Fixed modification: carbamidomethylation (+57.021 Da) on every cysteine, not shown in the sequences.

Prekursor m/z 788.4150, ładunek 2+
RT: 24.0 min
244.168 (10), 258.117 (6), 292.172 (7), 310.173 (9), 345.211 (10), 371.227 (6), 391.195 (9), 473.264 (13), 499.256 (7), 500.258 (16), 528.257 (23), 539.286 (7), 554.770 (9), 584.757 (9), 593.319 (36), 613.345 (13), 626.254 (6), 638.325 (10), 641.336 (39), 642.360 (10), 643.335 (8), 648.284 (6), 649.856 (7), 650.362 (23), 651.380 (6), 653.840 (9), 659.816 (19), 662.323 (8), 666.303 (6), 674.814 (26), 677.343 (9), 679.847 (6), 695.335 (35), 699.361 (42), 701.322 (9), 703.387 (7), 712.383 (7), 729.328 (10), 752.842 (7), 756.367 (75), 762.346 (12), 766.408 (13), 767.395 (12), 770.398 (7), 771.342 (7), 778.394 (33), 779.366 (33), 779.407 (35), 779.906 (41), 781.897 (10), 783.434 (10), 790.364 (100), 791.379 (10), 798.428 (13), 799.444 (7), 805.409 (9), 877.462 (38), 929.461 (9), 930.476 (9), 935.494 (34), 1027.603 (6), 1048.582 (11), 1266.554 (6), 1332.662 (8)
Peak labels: 244.17 is y2 +PK, 345.21 is y3 +T, 473.26 is y5 +GA, 699.36 is y7 +PE, 798.43 is y8 +V, 935.49 is y9 +H, 1048.58 is y10 +L, 593.32 is y11(2+) +H, 649.86 is y12(2+) +I, 391.20 is b3 +YNI, 528.26 is b4 +H, 641.34 is b5 +L, 778.39 is b6 +H, 877.46 is b7 +V, 1332.66 is b12, 500.26 is a4, 613.35 is a5, 779.41 is prec-H2O(2+), 779.91 is prec-NH3(2+)
Putative peptide: YNIHLHVPEGATPK (confidence 99%)
Modified residues: none; Molecular formula: C72H110N20O20; Theoretical neutral mass: 1574.8205 Da; Precursor error: -3.2 ppm; Residues the ladder does not order: Y1-N2, P8-E9, G10-A11, P13-K14

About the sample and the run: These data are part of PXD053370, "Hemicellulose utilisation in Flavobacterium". Organism(s): Flavobacterium sp. F52. Recorded for this sample: material: whole cells; medium: minimal A medium with glucose. The digesting enzyme was trypsin. Instrument for these spectra: Orbitrap Fusion.